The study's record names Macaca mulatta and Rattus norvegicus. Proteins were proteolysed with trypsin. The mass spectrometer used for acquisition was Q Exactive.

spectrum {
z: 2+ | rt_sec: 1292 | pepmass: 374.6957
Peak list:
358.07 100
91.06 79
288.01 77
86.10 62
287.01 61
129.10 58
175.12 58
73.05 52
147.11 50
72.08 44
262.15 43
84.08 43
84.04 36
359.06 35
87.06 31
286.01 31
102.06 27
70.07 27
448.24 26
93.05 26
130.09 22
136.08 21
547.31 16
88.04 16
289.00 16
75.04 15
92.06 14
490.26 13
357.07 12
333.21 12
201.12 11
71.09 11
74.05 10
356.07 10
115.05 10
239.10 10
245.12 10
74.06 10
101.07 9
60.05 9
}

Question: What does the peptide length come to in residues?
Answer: The peptide has 7 residues.

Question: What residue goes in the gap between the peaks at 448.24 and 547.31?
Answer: The separation is 99.07, consistent with valine (V) at residue mass 99.07.

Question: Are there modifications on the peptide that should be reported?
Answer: No, none.

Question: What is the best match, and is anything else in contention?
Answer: NSVDSVK
Estimated probability: 0.98
Next best: none close

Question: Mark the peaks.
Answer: 60.05 is S immonium, 72.08 is V immonium, 84.08 is K-17 immonium, 87.06 is a1, 88.04 is D immonium, 129.10 is y1-18, 130.09 is y1-17, 147.11 is y1, 333.21 is y3, 448.24 is y4, 547.31 is y5

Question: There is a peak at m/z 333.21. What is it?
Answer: m/z 333.21: y3, the last 3 residues (SVK), charge 1+.